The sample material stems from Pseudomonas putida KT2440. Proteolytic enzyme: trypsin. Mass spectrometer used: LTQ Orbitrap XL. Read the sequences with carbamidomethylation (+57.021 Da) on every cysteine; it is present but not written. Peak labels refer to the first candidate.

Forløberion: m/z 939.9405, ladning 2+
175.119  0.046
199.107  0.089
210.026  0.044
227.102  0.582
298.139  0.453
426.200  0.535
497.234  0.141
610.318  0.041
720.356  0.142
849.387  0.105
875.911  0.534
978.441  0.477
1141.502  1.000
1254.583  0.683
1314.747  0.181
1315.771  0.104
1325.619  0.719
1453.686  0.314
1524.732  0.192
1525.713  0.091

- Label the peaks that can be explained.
  m/z 175.12: y1
m/z 720.36: y6
m/z 849.39: y7
m/z 978.44: y8
m/z 1141.50: y9
m/z 1254.58: y10
m/z 1325.62: y11
m/z 1453.69: y12
m/z 1524.73: y13
m/z 875.91: y15^2
m/z 426.20: b5
m/z 199.11: int. PE-28
m/z 227.10: int. PE
m/z 298.14: int. APE
m/z 497.23: int. PEAQA
m/z 610.32: int. PEAQAL

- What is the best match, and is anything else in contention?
  GAPEAQALYEETEESVR
ID confidence: 0.99
Other candidates: none